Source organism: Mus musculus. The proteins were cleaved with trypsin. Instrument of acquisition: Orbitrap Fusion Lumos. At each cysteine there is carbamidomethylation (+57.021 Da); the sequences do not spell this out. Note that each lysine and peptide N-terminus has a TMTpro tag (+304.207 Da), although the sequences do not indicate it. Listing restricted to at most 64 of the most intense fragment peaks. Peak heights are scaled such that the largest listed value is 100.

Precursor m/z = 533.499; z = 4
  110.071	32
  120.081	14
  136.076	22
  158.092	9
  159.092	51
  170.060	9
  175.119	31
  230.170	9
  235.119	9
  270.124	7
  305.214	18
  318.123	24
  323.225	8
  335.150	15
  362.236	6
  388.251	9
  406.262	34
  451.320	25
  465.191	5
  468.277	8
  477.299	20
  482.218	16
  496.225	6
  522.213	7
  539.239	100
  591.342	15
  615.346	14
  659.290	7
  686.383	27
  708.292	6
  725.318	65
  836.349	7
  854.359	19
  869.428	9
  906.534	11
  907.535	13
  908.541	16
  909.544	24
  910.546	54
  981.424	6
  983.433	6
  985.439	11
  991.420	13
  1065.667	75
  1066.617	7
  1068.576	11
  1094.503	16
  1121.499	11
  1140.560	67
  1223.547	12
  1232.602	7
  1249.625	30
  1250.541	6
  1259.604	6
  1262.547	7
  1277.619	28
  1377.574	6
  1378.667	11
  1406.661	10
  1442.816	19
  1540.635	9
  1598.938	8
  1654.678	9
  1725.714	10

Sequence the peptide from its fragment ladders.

Converting the precursor at m/z 533.499 (4+) to neutral mass gives 2129.967 Da.

Reading the y ions from the C-terminus, with water plus a proton (19.018) as the start:
y1 175.119: +156.101 = R
y2 335.150: +160.031 = C(+57.02)
y3 482.218: +147.068 = F
y4 539.239: +57.021 = G
y5 725.318: +186.079 = W
y6 854.359: +129.041 = E
y7 991.420: +137.061 = H
y9 1262.547: +271.127 = tentatively D + R, order unknown
y10 1377.574: +115.027 = D
y11 1540.635: +163.061 = Y
y12 1654.678: +114.043 = N
y13 1725.714: +71.036 = A
Subtract the last y ion from the whole peptide (MH+): 405.26 = T with the terminal +304.21

b series, N-terminal residue first, counted from a proton (1.007):
b1 406.262: +405.255 = T with the terminal +304.21
b2 477.299: +71.037 = A
b3 591.342: +114.043 = N
b5 869.428: +278.086 = tentatively D + Y, or M + M(+15.99), order unknown
b7 1140.560: +271.132 = tentatively D + R, order unknown
b8 1277.619: +137.059 = H
b9 1406.661: +129.042 = E

Sequence with mass gaps: TANYD[271.132]HEWGFCR.

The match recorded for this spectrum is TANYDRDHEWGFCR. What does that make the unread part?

271.132 Da is RD, whose residues add up to 271.128.
The whole peptide comes to 2129.966 Da, against 2129.967 measured.

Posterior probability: 0.99
Matched peaks: 539.239 (y4), 1140.560 (b7), 725.318 (y5), 159.092 (imm. W), 406.262 (b1), 110.071 (imm. H), 175.119 (y1), 1249.625 (a8), 1277.619 (b8), 318.123 (y2-17), 136.076 (imm. Y), 477.299 (b2), 854.359 (y6), 305.214 (whole tag), 482.218 (y3), 335.150 (y2), 591.342 (b3), 120.081 (imm. F), 991.420 (y7), 1378.667 (a9), 1725.714 (y13), 1406.661 (b9), 1654.678 (y12), 869.428 (b5), 1540.635 (y11), 158.092 (y1-17), 836.349 (y6-18), 1262.547 (y9), 522.213 (y4-17), 270.124 (y4^2), 708.292 (y5-17), 1259.604 (b8-18), 1377.574 (y10), 465.191 (y3-17)